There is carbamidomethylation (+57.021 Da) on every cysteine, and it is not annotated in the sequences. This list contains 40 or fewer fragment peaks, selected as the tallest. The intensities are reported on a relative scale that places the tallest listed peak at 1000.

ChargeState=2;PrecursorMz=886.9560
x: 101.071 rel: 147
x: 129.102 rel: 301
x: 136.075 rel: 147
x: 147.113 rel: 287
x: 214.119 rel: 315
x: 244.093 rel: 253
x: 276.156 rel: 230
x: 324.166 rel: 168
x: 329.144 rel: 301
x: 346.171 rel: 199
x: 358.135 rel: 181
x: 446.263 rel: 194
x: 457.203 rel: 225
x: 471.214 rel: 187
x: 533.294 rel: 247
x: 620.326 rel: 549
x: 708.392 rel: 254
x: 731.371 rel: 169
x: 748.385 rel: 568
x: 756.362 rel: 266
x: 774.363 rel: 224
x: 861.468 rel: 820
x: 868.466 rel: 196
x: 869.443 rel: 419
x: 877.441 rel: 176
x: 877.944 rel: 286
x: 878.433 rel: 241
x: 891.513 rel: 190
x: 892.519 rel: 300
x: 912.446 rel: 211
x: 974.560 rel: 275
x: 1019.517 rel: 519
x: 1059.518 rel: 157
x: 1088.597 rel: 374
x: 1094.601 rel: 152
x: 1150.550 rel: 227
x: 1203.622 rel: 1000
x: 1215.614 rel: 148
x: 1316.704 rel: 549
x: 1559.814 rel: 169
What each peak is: 147.113 (y1+), 276.156 (y2+), 446.263 (y4+), 533.294 (y5+), 620.326 (y6+), 748.385 (y7+), 861.468 (y8+), 974.560 (y9+), 1088.597 (y10+), 1203.622 (y11+), 1316.704 (y12+), 214.119 (b2+), 329.144 (b3+), 457.203 (b4+), 912.446 (b8+), 129.102 (y1-H2O+), 877.944 (parent-H2O++), 244.093 (internal DQ), 358.135 (internal NDQ), 101.071 (immonium Q)
Proposed sequence: VNDQLDNLLQSSGIEK, very strong
Molecular formula: C74H125N21O29 | Calculated mass: 1771.8952 Da | Mass error: +1.3 ppm | Residues the ladder does not order: V1-N2, G13-I14

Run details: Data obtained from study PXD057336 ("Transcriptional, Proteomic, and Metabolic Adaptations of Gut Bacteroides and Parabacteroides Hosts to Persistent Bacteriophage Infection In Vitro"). Cleaved with trypsin. The peptide ions were fragmented by HCD; the mass spectrometer was Orbitrap Exploris 480.